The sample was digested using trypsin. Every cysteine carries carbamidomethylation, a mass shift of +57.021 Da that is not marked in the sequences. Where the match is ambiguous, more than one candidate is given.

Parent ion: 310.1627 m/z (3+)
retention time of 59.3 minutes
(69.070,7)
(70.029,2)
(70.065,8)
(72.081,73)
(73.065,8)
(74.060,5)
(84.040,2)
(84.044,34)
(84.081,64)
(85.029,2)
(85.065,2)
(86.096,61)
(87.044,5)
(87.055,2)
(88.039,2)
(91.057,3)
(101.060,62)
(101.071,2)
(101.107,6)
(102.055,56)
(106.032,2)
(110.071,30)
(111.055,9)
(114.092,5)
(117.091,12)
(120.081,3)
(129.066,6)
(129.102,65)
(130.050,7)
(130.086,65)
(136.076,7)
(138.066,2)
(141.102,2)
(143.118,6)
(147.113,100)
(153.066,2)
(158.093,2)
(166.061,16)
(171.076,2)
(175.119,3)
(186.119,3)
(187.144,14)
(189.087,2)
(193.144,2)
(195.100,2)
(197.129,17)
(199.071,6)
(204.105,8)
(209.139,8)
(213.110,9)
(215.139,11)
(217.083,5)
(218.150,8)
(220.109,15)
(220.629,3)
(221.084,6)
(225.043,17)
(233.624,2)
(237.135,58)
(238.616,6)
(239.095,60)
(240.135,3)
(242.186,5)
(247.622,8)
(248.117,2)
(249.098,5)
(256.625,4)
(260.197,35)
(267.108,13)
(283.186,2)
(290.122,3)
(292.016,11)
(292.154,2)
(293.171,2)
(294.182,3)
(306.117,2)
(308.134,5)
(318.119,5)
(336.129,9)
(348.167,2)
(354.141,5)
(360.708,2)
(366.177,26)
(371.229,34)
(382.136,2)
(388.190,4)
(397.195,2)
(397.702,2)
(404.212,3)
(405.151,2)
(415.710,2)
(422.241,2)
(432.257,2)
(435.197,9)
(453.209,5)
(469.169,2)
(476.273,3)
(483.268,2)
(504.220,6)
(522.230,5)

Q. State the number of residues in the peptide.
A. The peptide is 8 residues long.

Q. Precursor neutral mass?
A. 927.466 Da, where the mass equals 3 times (m/z − 1.00728).

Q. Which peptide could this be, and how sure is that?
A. {"VHESSEIK": 0.90}

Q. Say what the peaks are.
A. 147.113 (y1), 74.060 (y1^2), 260.197 (y2), 476.273 (y4), 237.135 (b2), 366.177 (b3), 453.209 (b4), 129.102 (y1-H2O), 130.086 (y1-NH3), 242.186 (y2-H2O), 371.229 (y3-H2O), 186.119 (y3-H2O^2), 348.167 (b3-H2O), 435.197 (b4-H2O), 522.230 (b5-H2O), 209.139 (a2), 189.087 (int. ES-CO), 199.071 (int. ES-H2O), 217.083 (int. ES), 249.098 (int. HE-H2O), 267.108 (int. HE), 336.129 (int. HES-H2O), 354.141 (int. HES), 72.081 (immonium V), 84.044 (immonium E-H2O), 84.081 (immonium K-NH3), 86.096 (immonium L/I), 101.107 (immonium K), 102.055 (immonium E), 110.071 (immonium H)

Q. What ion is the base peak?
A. The ion y1 gives the peak at m/z 147.113; it corresponds to the last residue (K), charge 1+.

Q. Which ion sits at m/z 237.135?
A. At m/z 237.135 the ion is b2, which denotes the first 2 residues (VH), charge 1+.